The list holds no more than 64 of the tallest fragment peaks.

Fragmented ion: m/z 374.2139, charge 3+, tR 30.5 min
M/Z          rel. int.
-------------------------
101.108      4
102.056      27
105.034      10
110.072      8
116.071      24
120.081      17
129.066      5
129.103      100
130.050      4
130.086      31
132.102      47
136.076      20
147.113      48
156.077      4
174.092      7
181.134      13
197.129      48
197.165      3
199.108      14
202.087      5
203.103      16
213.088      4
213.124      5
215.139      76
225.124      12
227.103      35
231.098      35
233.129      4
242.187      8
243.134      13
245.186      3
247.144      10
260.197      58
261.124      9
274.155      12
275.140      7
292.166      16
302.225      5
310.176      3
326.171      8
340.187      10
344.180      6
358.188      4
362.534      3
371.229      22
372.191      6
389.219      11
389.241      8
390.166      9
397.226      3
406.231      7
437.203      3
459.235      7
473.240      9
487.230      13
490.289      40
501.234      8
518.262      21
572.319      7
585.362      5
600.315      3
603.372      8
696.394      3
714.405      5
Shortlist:
1. KYPELTELK (99%)
PTMs: none; Elemental formula: C52H85N11O16; Intensity explained: 51%; Bond coverage: 7 of 8; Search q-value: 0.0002
Identified fragments:
ion	m/z
a1	101.108
imm(E)	102.056
y1-H2O	129.103
y1-NH3	130.086
imm(Y)	136.076
y1	147.113
y2-H2O	242.187
y2	260.197
b2-H2O	274.155
b2-NH3	275.140
b2	292.166
int ELT-H2O	326.171
int PEL	340.187
int ELT	344.180
b6-NH3^2	358.188
y3-H2O	371.229
b3-NH3	372.191
b3	389.219
y3	389.241
int YPE	390.166
y7-H2O^2	406.231
y4	490.289
b4-NH3	501.234
b4	518.262
y5-H2O	585.362
y5	603.372
y6-H2O	714.405

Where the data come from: Organism: Macrostomum lignano. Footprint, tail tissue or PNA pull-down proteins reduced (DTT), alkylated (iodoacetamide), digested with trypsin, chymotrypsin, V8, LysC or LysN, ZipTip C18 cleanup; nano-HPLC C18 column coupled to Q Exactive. Recorded for this sample: strain: DV1; material: tail tissue; extract: deglycosylated. The proteins had been digested by Lys-N. Fragmentation: HCD; instrument: Q Exactive.